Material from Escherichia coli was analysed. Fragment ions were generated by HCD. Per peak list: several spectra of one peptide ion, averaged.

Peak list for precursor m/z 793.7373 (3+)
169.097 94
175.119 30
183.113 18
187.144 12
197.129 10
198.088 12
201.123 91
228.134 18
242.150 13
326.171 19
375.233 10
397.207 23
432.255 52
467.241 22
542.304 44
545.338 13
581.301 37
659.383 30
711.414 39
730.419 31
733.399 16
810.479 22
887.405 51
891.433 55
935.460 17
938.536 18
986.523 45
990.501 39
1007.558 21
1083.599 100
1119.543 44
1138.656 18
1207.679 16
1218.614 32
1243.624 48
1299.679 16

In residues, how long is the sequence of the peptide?
Residue count: 22.

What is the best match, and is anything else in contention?
DLPAITLDGHQVEVC[Carbamidomethyl]AN[Deamidated]IGTVR (99%)

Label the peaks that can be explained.
y1 = 175.119, y3 = 375.233, y4 = 432.255, y5 = 545.338, y8 = 891.433, y9 = 990.501, y10 = 1119.543, y11 = 1218.614, y17++ = 935.460, b3 = 326.171, b4 = 397.207, b11++ = 581.301, b12-NH3 = 1243.624, a2 = 201.123, int PA = 169.097, int QV = 228.134

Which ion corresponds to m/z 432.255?
Identity of m/z 432.255: y4 - the last 4 residues (GTVR), charge 1+.

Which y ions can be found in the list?
y1, y3, y4, y5, y8, y9, y10, y11 and y17.